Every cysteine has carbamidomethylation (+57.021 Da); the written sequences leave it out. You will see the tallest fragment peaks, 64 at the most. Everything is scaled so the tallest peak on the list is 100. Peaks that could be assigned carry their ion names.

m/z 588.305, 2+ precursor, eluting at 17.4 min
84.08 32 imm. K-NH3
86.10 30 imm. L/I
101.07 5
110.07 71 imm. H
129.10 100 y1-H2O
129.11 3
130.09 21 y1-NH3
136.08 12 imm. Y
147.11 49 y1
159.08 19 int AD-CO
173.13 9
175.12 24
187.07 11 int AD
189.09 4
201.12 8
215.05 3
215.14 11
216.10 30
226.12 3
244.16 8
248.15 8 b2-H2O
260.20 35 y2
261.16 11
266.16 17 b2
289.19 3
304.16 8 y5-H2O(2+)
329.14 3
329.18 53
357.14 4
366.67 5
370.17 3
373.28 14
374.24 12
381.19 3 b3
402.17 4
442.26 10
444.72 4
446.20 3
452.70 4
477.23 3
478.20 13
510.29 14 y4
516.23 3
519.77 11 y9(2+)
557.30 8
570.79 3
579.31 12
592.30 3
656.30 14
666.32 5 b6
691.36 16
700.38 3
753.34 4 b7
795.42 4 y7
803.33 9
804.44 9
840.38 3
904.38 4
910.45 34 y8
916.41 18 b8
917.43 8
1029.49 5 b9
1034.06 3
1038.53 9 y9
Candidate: HKDVADSYIK (confidence 99%)
Molecular formula: C52H82N14O17
Calculated monoisotopic mass: 1174.5982 Da
Intensity explained: 59%
Species: Nasonia vitripennis
Precursor neutral mass: 1174.595 Da
Order not fixed by the main ion series: V4-D6

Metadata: The biological source of the sample is Nasonia vitripennis. The protein sample was treated with trypsin for digestion. Data were collected on Q Exactive HF.